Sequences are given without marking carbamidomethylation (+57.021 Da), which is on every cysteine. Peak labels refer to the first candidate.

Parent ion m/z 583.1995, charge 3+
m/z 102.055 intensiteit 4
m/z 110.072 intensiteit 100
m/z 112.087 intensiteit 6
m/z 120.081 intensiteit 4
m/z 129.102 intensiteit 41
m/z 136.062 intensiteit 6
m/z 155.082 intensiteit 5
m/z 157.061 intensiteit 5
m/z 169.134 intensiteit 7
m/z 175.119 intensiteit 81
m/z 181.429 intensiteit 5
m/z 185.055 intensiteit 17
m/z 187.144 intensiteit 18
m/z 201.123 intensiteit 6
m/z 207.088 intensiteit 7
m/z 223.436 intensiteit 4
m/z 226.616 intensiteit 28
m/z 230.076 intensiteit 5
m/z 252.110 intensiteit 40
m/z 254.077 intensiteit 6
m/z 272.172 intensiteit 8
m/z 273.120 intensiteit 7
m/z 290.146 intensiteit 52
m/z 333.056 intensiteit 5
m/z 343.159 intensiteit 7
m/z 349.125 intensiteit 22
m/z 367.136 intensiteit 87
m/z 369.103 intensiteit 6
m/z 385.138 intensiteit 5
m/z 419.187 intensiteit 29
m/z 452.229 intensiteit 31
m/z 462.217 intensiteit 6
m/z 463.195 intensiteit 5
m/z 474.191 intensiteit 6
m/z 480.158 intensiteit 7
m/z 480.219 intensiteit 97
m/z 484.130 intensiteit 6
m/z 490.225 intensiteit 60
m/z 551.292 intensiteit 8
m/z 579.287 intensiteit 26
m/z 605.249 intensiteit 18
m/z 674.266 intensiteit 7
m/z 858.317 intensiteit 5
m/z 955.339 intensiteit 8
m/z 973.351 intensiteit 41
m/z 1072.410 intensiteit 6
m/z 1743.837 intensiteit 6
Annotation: 175.119 = y1 +R, 290.146 = y2 +D, 419.187 = y3 +E, 490.225 = y4 +A, 605.249 = y5 +D, 252.110 = b2 +HN, 367.136 = b3 +D, 480.219 = b4 +I, 579.287 = b5 +V, 273.120 = y2-NH3, 349.125 = b3-H2O, 463.195 = b4-NH3, 480.158 = b8-NH3(2+), 551.292 = a5, 230.076 = internal ND, 343.159 = internal NDI, 102.055 = E immonium, 110.072 = H immonium, 112.087 = R-NH3 immonium
Matches: {"HNDIVDS[+79.9663]DS[+79.9663]DAEDR": 0.99}
Mods: phosphorylation on S7 and phosphorylation on S9
Calculated mass: 1746.5771 Da
Mass error: -0.3 ppm
Bond coverage: 9 of 13
Protein: Nucleolar protein 14 (NOP14, P78316)
Position in protein: 140-153
Taxon: Homo sapiens
Precursor neutral mass: 1746.577 Da
Order not fixed by the main ion series: H1-N2, D6-S9

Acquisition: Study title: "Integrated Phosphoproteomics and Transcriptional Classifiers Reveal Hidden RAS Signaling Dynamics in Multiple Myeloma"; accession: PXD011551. The material is from Homo sapiens. Experimental condition: health: multiple myeloma; strain: MM.1S; extract: phosphopeptide enrichment (Fe3+-IMAC). Enzymatic digestion was performed using trypsin. The peptide ions were fragmented by HCD; the mass spectrometer was Q Exactive Plus.